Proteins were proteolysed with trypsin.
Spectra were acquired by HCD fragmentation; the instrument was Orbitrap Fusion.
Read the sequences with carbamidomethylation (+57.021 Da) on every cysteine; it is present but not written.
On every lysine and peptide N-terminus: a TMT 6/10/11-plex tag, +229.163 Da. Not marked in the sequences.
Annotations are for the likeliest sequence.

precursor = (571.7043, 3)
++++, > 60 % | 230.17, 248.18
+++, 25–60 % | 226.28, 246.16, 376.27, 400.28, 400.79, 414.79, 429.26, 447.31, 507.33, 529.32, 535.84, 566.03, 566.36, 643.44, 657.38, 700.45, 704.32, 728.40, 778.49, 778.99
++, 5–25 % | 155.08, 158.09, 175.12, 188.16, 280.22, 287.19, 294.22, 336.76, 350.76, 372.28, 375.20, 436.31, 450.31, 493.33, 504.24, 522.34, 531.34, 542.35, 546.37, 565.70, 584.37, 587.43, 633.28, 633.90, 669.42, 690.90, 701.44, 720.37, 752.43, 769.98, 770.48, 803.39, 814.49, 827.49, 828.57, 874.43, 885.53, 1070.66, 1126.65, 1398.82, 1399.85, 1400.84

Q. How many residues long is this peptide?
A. 10 residues in total.

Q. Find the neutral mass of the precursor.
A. M = (m/z − 1.00728) × 3 = 1712.091 Da.

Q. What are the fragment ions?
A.
ion	m/z
y1	376.27
y2	447.31
y4	643.44
y5	700.45
y6	814.49
y7	885.53
b1	587.43
b1++	294.22
b2++	350.76
b3	828.57
b3++	414.79
b4++	450.31
b5++	507.33
b6	1070.66
b6++	535.84
b7++	584.37
b8++	633.90
b9++	669.42
precursor-H2O+++	565.70
precursor-NH3+++	566.03
intact tag	230.17
precursor-NH3+++ isotope	566.36

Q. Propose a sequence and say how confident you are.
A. KLQANGPVAK
Assignment confidence: 0.99
Not ruled out: n/a